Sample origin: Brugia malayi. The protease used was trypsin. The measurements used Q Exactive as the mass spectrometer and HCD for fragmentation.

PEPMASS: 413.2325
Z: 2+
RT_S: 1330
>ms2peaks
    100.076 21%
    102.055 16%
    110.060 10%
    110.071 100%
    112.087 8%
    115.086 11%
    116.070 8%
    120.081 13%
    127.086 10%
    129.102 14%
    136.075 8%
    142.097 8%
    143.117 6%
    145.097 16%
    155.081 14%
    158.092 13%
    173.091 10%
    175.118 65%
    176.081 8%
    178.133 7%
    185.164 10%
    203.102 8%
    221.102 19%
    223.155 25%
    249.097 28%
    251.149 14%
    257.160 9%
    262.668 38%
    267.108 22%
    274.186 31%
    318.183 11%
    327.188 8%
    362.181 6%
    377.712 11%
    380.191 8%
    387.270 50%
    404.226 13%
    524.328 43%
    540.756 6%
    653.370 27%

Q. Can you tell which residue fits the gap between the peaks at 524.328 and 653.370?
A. The difference is 129.042, which corresponds to glutamate (E), residue mass 129.043.

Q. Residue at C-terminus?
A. Arginine (R)

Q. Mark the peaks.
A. 102.055 = imm(E); 110.071 = imm(H); 112.087 = imm(R-17); 145.097 = a2; 155.081 = b2-18; 158.092 = y1-17; 173.091 = b2; 175.118 = y1; 223.155 = HI-28 internal; 249.097 = EH-18 internal; 251.149 = HI internal; 257.160 = y2-17; 262.668 = y4^2+; 267.108 = EH internal; 274.186 = y2; 318.183 = y5-18^2+; 327.188 = y5^2+; 362.181 = EHI-18 internal; 377.712 = y6^2+; 380.191 = EHI internal; 387.270 = y3; 404.226 = parent-18^2+; 524.328 = y4; 653.370 = y5

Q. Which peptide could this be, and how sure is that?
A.
1) ATEHIVR - secure, 99%

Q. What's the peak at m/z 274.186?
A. The peak at m/z 274.186 is y2: the last 2 residues (VR), charge 1+.